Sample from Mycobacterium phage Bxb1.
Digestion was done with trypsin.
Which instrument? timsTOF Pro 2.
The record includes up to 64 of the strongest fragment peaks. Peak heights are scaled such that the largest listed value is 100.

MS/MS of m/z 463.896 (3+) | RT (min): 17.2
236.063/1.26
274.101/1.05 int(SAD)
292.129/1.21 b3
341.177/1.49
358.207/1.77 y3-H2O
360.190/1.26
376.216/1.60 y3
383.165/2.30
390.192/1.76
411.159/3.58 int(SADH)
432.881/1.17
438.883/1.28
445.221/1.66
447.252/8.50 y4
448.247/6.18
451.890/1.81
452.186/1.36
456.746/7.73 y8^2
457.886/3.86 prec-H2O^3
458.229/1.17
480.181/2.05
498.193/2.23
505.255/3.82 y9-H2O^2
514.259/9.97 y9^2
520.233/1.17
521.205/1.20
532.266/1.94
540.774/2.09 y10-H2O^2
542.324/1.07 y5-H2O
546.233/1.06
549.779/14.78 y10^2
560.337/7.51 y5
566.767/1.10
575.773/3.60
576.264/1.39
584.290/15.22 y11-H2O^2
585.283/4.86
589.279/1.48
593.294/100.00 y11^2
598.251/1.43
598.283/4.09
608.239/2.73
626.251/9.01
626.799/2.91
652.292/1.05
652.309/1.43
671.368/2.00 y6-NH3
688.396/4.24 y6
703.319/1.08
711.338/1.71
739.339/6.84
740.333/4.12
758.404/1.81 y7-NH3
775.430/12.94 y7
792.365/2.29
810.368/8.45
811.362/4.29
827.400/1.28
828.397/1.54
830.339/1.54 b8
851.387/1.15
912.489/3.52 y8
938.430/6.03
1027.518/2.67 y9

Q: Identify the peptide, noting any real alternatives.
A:
* GFSADHSQIAQTK (very high, 99%)

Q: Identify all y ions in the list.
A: y3, y4, y5, y6, y7, y8, y9, y10 and y11.

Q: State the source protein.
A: Major capsid protein (14, Q9B0A7), residues 2 to 14.